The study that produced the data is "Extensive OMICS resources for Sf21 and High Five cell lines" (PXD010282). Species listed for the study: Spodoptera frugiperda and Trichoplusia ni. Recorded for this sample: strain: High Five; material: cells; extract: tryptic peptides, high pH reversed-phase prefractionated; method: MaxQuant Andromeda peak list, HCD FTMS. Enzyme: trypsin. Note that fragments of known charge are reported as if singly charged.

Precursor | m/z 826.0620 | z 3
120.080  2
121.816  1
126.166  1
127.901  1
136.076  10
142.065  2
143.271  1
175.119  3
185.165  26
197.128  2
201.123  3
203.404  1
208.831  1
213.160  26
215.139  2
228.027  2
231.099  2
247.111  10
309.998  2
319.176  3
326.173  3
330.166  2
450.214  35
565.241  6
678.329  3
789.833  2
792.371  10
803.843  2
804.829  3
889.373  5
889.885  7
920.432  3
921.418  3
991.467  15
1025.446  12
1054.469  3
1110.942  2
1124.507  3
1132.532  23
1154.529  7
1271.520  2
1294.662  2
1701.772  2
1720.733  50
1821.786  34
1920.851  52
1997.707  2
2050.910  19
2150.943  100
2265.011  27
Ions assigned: 175.119 [y1+], 319.176 [y3+], 450.214 [y4+], 565.241 [y5+], 678.329 [y6+], 792.371 [y7+], 920.432 [y8+], 991.467 [y9+], 1154.529 [y10+], 1720.733 [y15+], 1821.786 [y16+], 1920.851 [y17+], 1025.446 [y18++], 2150.943 [y19+], 1132.532 [y20++], 213.160 [b2+], 803.843 [y14-NH3++], 185.165 [a2+], 197.128 [int IT-H2O], 201.123 [int VT], 215.139 [int IT], 231.099 [int TE], 330.166 [int TEV], 120.080 [immonium F], 136.076 [immonium Y]
Best hit: VIITEVTPEGNFYAQNIDMGSR and a sodium ion in place of a proton (+21.982 Da), position not fixed by the fragments [high, 90%]
Protein: Staphylococcal nuclease domain-containing protein 1 (LOC113498757, A0A7E5W287); Position in protein: 672-693; Taxon: Trichoplusia ni; Precursor neutral mass: 2475.164 Da